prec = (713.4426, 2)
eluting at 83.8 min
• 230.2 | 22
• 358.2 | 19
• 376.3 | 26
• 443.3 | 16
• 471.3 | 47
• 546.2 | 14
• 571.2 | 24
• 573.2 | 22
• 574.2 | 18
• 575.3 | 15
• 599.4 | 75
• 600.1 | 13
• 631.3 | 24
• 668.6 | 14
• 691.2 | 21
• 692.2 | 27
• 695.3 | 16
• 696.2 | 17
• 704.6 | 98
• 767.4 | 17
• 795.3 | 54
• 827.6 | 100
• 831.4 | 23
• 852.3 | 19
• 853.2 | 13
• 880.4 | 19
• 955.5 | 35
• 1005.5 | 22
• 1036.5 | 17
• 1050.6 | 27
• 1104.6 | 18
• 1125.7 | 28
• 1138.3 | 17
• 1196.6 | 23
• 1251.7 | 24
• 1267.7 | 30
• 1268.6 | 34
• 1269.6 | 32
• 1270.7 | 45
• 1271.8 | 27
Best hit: (tmt)-AGLQPVPIVFR (prob. 99%)
Mods: a TMT 6/10/11-plex tag on the N-terminus
Molecular formula: C65[13C]4H113N16[15N]O15
Explained intensity: 54%
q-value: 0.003
Protein's organism: Mus musculus
Matched peaks:
b2: 358.2
a3: 443.3
b3: 471.3
a4: 571.2
b4: 599.4
y5: 631.3
b5: 696.2
precursor-18(2+): 704.6
a6: 767.4
b6: 795.3
y7: 827.6
y8: 955.5
b8: 1005.5
b9: 1104.6
y10: 1125.7
b10: 1251.7

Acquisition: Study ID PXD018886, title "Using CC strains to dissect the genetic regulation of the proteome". The sample derives from Mus musculus. The sample: material: liver; strain: Collaborative Cross inbred strains (mixed); mixed: 10 Collaborative Cross mice of both sexes plus pooled reference channel. Protease: trypsin. MS instrument: Orbitrap Fusion Lumos | fragmentation: CID. The fragment scans are low resolution (about ±0.5 m/z).